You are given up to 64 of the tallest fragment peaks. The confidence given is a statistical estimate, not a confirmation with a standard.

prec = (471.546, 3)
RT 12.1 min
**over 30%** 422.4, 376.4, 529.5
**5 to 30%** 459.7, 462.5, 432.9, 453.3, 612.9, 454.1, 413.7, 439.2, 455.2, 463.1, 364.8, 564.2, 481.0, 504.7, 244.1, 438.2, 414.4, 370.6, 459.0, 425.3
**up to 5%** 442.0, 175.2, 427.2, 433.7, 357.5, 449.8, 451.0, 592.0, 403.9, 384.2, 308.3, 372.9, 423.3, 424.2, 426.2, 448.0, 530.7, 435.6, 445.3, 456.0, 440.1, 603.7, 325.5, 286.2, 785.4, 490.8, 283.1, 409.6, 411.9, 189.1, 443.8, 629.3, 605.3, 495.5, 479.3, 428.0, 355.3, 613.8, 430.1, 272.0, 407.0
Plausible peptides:
1. STS[Phospho]PTRGGGGSAAAR (probable)
Matched intensity: 26% | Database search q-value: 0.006 | Organism: Mus musculus | Measured neutral mass: 1411.616 Da | Order taken from the database: S1-T2, T5-A14
Ions assigned: 175.2 -> y1 | 529.5 -> y12++ | 612.9 -> y13++ | 189.1 -> b2 | 453.3 -> b4 | 376.4 -> y13-H3PO4+++ | 355.3 -> b4-H3PO4 | 439.2 -> parent-H3PO4+++

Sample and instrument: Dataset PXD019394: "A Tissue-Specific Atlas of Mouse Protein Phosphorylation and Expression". The sample material stems from Mus musculus. Sample conditions: run type: fraction series; material: testis; extract: phosphopeptides, SCX-IMAC enrichment; fraction: 10. The protease used was trypsin. Note that the data were acquired on LTQ Orbitrap with CID fragmentation. Fragment m/z values are accurate only to about 0.5.